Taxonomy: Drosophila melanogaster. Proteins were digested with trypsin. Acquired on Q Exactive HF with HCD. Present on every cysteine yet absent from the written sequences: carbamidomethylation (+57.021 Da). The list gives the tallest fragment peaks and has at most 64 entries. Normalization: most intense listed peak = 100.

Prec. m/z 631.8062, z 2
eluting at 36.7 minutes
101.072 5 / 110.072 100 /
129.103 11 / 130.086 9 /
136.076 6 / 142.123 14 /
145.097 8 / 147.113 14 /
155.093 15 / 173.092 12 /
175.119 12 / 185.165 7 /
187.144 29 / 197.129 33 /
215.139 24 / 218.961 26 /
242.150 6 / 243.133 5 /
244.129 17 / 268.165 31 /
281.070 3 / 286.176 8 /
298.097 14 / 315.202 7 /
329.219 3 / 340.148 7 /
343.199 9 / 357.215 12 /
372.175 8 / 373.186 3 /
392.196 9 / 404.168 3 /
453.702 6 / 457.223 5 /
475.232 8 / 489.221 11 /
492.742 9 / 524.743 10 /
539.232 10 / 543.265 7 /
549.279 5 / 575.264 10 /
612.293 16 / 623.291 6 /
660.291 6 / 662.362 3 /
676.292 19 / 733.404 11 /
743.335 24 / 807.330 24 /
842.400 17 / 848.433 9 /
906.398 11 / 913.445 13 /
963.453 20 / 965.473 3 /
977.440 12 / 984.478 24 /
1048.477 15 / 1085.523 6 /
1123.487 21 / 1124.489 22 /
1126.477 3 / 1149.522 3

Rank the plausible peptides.
1) ITAAVMHM[+15.9949]GGMK, 0.95

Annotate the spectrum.
imm(H) (110.072); y1-H2O+ (129.103); y1-NH3+ (130.086); internal TA-CO (145.097); y1+ (147.113); internal TA (173.092); a2+ (187.144); b2-H2O+ (197.129); b2+ (215.139); internal AAV (242.150); internal TAA (244.129); b3-H2O+ (268.165); b3+ (286.176); a4+ (329.219); internal TAAV (343.199); b4+ (357.215); y4+ (392.196); y7++ (404.168); y8++ (453.702); y9-CH4SO++ (457.223); y5-CH4SO+ (475.232); y9++ (489.221); y10-CH4SO++ (492.742); y10++ (524.743); y5+ (539.232); y11-CH4SO++ (543.265); y11++ (575.264); y6-CH4SO+ (612.293); prec-NH3++ (623.291); y6+ (676.292); y7-CH4SO+ (743.335); y7+ (807.330); y8-CH4SO+ (842.400); y8+ (906.398); y9-CH4SO+ (913.445); y9+ (977.440); y10-CH4SO+ (984.478); y10+ (1048.477); y11-CH4SO+ (1085.523); y11+ (1149.522)
Another precursor seems to contribute: HCDDALATAMR (2+), giving y1+ (175.119); b2+ (298.097); y5+ (549.279); y6+ (662.362); y7+ (733.404); y8+ (848.433); y9+ (963.453); y10+ (1123.487)